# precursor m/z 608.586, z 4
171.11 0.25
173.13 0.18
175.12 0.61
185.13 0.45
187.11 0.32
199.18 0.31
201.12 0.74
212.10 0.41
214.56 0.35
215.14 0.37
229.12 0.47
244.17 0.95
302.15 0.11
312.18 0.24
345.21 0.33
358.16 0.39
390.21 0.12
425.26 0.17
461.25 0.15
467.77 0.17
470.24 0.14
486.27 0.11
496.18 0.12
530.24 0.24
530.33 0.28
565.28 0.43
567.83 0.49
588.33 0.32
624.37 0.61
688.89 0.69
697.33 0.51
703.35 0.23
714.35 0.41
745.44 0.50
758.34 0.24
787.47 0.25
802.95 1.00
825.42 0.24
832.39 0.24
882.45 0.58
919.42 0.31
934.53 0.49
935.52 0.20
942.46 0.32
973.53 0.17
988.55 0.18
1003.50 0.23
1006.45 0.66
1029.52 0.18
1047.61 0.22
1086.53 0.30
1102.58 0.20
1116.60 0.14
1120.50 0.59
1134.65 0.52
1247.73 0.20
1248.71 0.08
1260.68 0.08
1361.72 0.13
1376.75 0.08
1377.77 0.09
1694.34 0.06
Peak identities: y14(2+) = 802.95, y2 = 244.17, int IS = 201.12, y12(2+) = 688.89, y11(2+) = 624.37, y10 = 1134.65, b7-NH3 = 697.33, y13(2+) = 745.44, y8 = 934.53, y10(2+) = 567.83, int ID = 229.12, b2 = 185.13, b7 = 714.35, int DIE = 358.16, y3 = 345.21, b9 = 942.46, y5 = 530.33, y7 = 787.47, int IG = 171.11, y8(3+) = 312.18, y9 = 1047.61, y11 = 1247.73, int IS-CO = 173.13, y17(2+) = 973.53, y8(2+) = 467.77, int GPF = 302.15, b5 = 486.27
Potential peptides: {"AIGPFNNIDIEISLFEKGKTPK": "very strong"}
PTMs: none | Chemical formula: C112H179N27O33 | Theoretical neutral mass: 2430.3159 Da | Intensity explained: 55% | Bond coverage: 14 of 21 | Species: Mus musculus
Likely also present: MGFGFLSMTAR, charge 2, m/z 609.29; its peaks: y1 = 175.12, y5 = 565.28, y7 = 825.42, y8 = 882.45, y9 = 1029.52, y10 = 1086.53

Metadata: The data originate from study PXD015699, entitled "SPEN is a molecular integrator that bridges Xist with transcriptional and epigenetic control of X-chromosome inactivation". The sample was sourced from Mus musculus. Enzyme used for proteolysis: trypsin. Acquired on Q Exactive HF-X with HCD.